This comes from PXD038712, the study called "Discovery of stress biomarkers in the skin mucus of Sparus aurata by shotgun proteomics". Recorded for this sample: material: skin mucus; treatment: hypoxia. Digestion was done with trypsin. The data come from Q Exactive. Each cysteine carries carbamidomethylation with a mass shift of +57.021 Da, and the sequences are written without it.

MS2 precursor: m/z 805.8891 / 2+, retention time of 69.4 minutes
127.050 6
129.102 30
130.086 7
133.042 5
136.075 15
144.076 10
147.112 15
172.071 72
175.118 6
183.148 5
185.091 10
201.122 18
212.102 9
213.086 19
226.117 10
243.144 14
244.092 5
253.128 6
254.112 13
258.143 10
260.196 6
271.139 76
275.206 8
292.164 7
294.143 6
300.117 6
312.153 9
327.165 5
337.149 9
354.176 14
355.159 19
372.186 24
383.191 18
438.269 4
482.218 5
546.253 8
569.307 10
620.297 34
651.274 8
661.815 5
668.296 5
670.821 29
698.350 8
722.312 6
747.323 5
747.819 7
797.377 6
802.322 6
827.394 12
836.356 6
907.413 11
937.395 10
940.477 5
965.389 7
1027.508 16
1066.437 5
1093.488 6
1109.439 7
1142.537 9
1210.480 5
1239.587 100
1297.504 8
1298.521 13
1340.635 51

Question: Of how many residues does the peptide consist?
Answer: 14 amino acid residues.

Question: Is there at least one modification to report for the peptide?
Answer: Nope.

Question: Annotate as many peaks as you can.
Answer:
- 147.112: y1
- 275.206: y2
- 438.269: y3
- 569.307: y4
- 698.350: y5
- 827.394: y6
- 940.477: y7
- 1027.508: y8
- 1142.537: y9
- 1239.587: y10
- 620.297: y10++
- 1340.635: y11
- 670.821: y11++
- 172.071: b2
- 271.139: b3
- 372.186: b4
- 129.102: y1-H2O
- 130.086: y1-NH3
- 661.815: y11-H2O++
- 253.128: b3-H2O
- 254.112: b3-NH3
- 354.176: b4-H2O
- 355.159: b4-NH3
- 144.076: a2
- 243.144: a3
- 797.377: precursor-NH3++
- 201.122: int(VT)
- 258.143: int(GVT)
- 292.164: int(YK)
- 300.117: int(PDS)
- 136.075: imm(Y)

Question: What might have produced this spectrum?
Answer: NGVTPDSIEEMYKK
ID confidence: 90%
Alternatives: NGVTPDTVEEMYKK (prob. 5%)
More than one peptide fits the precursor and some of the fragments.
Likely co-fragmented peptide: DPVSTSCGHWFCR (2+, m/z 804.84): y1 175.118, b2 213.086, b3 312.153, y3 482.218, y4 668.296, y8 1109.439, y9 1210.480